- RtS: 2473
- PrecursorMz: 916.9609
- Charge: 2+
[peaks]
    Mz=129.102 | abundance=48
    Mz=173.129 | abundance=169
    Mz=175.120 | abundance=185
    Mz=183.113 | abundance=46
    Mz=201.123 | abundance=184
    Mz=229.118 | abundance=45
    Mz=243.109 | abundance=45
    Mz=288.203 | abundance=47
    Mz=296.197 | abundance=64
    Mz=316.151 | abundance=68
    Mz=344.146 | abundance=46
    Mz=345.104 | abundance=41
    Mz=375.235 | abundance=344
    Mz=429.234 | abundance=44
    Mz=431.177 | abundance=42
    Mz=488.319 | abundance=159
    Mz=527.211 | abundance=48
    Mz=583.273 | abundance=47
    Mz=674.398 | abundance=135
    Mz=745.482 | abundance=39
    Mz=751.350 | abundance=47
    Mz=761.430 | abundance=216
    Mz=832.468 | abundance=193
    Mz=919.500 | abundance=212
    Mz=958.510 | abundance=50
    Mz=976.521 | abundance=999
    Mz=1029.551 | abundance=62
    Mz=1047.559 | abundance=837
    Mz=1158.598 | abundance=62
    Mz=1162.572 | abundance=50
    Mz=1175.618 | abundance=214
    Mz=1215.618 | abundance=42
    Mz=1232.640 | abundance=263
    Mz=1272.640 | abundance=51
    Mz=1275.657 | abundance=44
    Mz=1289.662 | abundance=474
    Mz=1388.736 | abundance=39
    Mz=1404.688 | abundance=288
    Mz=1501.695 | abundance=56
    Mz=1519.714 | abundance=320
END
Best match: LSIDDGGQAGSASWISIR [99%]
Mods: none; Chemical formula: C78H125N23O28; Mass error: +0.4 ppm; Intensity explained: 96%; Bonds covered: 16 of 17; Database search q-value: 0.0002; From protein: Gamma-tubulin complex component (LOC112286005, A0A2K1K833); Residues: 163-180; Order taken from the database: L1-S2
Peak labels: 173.13 a2, 175.12 y1, 183.11 b2-H2O, 201.12 b2, 229.12 ID internal, 243.11 GGQ internal, 288.20 y2, 296.20 b3-H2O, 316.15 SID internal, 344.15 IDD internal, 345.10 DDGG internal, 375.24 y3, 429.23 b4, 431.18 SIDD internal, 488.32 y4, 583.27 b6-H2O, 674.40 y5, 751.35 y15-H2O^2, 761.43 y6, 832.47 y7, 919.50 y8, 958.51 y9-H2O, 976.52 y9, 1029.55 y10-H2O, 1047.56 y10, 1158.60 y11-NH3, 1175.62 y11, 1215.62 y12-NH3, 1232.64 y12, 1272.64 y13-NH3, 1289.66 y13, 1404.69 y14, 1501.70 y15-H2O, 1519.71 y15

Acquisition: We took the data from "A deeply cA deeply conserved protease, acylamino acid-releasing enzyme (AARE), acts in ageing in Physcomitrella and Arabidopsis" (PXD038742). The sample: organism: Physcomitrella patens. Proteolysis: trypsin. Mass spectrometer used: Q Exactive.